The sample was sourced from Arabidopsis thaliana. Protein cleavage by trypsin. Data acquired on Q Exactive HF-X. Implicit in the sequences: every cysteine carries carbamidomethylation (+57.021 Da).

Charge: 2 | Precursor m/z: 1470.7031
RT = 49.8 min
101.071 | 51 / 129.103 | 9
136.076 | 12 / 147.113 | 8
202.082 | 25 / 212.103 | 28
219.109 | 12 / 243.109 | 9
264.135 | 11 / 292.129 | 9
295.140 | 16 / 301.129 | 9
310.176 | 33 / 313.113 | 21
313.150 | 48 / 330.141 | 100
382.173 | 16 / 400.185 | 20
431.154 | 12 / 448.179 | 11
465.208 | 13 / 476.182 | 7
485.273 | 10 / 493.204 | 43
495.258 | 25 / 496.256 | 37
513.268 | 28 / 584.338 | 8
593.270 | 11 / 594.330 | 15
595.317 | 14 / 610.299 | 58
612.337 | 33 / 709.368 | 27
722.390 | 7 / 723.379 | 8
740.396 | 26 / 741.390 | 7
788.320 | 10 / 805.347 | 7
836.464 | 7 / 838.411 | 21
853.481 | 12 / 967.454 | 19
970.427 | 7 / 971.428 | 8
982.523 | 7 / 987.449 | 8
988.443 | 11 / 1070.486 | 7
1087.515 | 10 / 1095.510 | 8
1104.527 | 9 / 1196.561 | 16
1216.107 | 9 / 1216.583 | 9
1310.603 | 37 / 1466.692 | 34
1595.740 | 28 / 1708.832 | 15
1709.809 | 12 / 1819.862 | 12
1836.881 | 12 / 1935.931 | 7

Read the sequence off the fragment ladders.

The neutral mass is 2939.392 Da for the 2+ precursor at m/z 1470.7031.

Take water plus a proton (19.018) as the start and read the y series from the C-terminus:
y1 147.113: +128.095 = K
y2 310.176: +163.063 = Y
y3 496.256: +186.080 = W
y4 610.299: +114.043 = N
y5 709.368: +99.069 = V
y6 838.411: +129.043 = E
y7 967.454: +129.043 = E
y8 1095.510: +128.056 = Q
y9 1196.561: +101.051 = T
y10 1310.603: +114.042 = N
y 1466.692: +156.089 = a gap that could be R, or G + V
y 1595.740: +129.048 = E
y 1708.832: +113.092 = L/I
y 1836.881: +128.049 = Q
y 1935.931: +99.050 = V
Spacing between the final y ion and MH+: 1004.47 = a gap that this step does not resolve

b ladder, read from the N-terminal end, beginning with a proton (1.007):
b2 202.082: +201.075 = a gap that could be N + S
b3 330.141: +128.059 = Q
b4 493.204: +163.063 = Y
b 805.347: +312.143 = a gap that this step does not resolve
b 1104.527: +299.180 = a gap that could be L/I + W

Across the two ladders, b 805.347 to the complement of y 1935.931: 200.13 = a gap that could be L/I + S, or T + V

Reading, N- to C-terminus: <201.075>QY<312.143><200.13>VQLE<156.089>NTQEEVNWYK (unresolved stretches are given as masses). Any L could be I.

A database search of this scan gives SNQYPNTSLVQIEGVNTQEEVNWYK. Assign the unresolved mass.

- SN: calculated 201.075, observed 201.075
- PNT: calculated 312.143, observed 312.143
- SL: calculated 200.116, observed 200.13
- GV: calculated 156.090, observed 156.089
Its calculated mass is 2939.394 Da, and the precursor gives 2939.392.

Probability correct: 99%
Fragment ions:
* 101.071 = immonium Q
* 129.103 = y1-H2O
* 136.076 = immonium Y
* 147.113 = y1
* 202.082 = b2
* 212.103 = internal PN
* 243.109 = internal NQ
* 264.135 = internal QY-CO
* 292.129 = internal QY
* 295.140 = internal PNT-H2O
* 301.129 = internal NW
* 310.176 = y2
* 313.113 = b3-NH3
* 313.150 = internal PNT
* 330.141 = b3
* 400.185 = internal PNTS
* 465.208 = a4
* 476.182 = b4-NH3
* 493.204 = b4
* 496.256 = y3
* 513.268 = internal PNTSL
* 593.270 = y4-NH3
* 610.299 = y4
* 612.337 = internal PNTSLV
* 709.368 = y5
* 788.320 = b7-NH3
* 805.347 = b7
* 838.411 = y6
* 967.454 = y7
* 987.449 = b9-H2O
* 988.443 = b9-NH3
* 1087.515 = b10-NH3
* 1095.510 = y8
* 1104.527 = b10
* 1196.561 = y9
* 1310.603 = y10
* 1466.692 = y12
* 1595.740 = y13
* 1708.832 = y14
* 1819.862 = y15-NH3
* 1836.881 = y15
* 1935.931 = y16